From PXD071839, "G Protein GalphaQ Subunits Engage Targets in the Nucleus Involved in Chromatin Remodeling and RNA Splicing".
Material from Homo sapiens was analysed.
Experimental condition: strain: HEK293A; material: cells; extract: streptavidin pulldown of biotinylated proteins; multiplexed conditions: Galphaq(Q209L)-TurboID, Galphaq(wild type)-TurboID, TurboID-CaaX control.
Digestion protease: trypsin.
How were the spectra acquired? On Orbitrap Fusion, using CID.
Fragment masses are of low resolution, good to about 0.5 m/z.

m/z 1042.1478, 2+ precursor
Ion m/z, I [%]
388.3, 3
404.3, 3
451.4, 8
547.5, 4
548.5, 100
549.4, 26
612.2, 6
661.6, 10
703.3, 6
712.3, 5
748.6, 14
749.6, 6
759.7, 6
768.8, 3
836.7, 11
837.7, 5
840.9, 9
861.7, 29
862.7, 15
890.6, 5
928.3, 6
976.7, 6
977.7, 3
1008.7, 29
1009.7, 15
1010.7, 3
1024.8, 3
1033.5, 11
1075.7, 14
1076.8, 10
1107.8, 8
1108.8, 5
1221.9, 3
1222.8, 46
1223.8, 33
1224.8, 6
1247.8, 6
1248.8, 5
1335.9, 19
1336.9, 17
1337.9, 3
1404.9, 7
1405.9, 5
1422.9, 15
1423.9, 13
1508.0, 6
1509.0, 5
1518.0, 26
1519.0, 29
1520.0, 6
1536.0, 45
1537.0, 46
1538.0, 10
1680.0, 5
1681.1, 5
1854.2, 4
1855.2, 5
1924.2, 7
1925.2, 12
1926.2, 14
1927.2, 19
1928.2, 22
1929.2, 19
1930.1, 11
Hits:
#1 [+304.2071]-VK[+304.2071]GDVDISLPK[+304.2071]	0.98
Chemical formula: C76[13C]21H166N16[15N]6O26; Precursor error: -2.9 ppm; Cleavages seen: 9 of 10; Order not shown by the fragments: G3-D4
Peak identities: 404.3 [b1], 451.4 [y1], 548.5 [y2], 549.4 [y2 iso1], 661.6 [y3], 748.6 [y4], 749.6 [y4 iso1], 836.7 [b2], 837.7 [b2 iso1], 840.9 [y10^2], 861.7 [y5], 862.7 [y5 iso1], 976.7 [y6], 977.7 [y6 iso1], 1008.7 [b4], 1009.7 [b4 iso1], 1033.5 [parent-18^2], 1075.7 [y7], 1076.8 [y7 iso1], 1107.8 [b5], 1108.8 [b5 iso1], 1222.8 [b6], 1223.8 [b6 iso1], 1247.8 [y9], 1248.8 [y9 iso1], 1335.9 [b7], 1336.9 [b7 iso1], 1404.9 [b8-18], 1422.9 [b8], 1423.9 [b8 iso1], 1508.0 [a9], 1518.0 [b9-18], 1519.0 [b9-17], 1520.0 [b9-17 iso1], 1536.0 [b9], 1537.0 [b9 iso1], 1680.0 [y10], 1681.1 [y10 iso1]